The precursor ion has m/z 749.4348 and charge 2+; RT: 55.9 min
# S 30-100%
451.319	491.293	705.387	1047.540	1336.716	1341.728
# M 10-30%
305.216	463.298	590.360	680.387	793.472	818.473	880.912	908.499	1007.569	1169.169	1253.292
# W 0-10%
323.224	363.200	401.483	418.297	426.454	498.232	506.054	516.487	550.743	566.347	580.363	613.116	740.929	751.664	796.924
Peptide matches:
1. [TMTpro]-WVDINDK[TMTpro] (0.99)
Formula: C56[13C]14H110N12[15N]4O19; Precursor mass error: +4.4 ppm; Intensity explained: 49%; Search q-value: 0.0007; From protein: ADP-ribose pyrophosphatase, mitochondrial (NUDT9, Q9BW91); Protein positions: 311-317; Organism: Homo sapiens
Assigned peaks: 451.319 y1 | 1047.540 b6 | 705.387 b3 | 491.293 b1 | 1007.569 y6 | 793.472 y4 | 305.216 cleaved tag | 590.360 b2 | 908.499 y5 | 818.473 b4 | 680.387 y3 | 463.298 a1 | 566.347 y2

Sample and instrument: Organism: Homo sapiens. Experimental condition: run type: fraction series; extract: whole proteome (no phospho-enrichment); tmt channels: vehicle (DMSO) or ALK inhibitor (AL1), monoculture or coculture with fibroblasts, 4 replicates each; fraction: 17. Protease for the digest: trypsin. Instrument of acquisition: Q Exactive.